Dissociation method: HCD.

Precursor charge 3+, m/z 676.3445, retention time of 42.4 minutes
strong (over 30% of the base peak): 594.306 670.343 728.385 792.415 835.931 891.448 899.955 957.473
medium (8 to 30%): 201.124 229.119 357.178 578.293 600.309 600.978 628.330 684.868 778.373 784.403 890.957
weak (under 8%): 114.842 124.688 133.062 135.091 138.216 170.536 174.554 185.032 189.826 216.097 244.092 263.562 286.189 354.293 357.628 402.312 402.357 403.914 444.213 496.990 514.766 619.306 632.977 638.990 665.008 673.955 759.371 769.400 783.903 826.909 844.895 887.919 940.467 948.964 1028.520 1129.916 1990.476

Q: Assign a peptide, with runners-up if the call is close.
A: {"IDQSQSLNIHIAEPNYGK": 0.99}

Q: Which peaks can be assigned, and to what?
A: 201.12 a2 | 216.10 int(QS) | 229.12 b2 | 244.09 int(DQ) | 357.18 b3 | 444.21 b4 | 514.77 y9 2+ | 578.29 y5 | 600.31 y16 3+ | 628.33 y11 2+ | 670.34 precursor-H2O 3+ | 684.87 y12 2+ | 728.39 y13 2+ | 778.37 y7 | 783.90 y14-NH3 2+ | 784.40 y14-NH3 2+ iso1 | 792.42 y14 2+ | 835.93 y15 2+ | 890.96 y16-H2O 2+ | 891.45 y8 | 899.96 y16 2+ | 948.96 y17-NH3 2+ | 957.47 y17 2+ | 1028.52 y9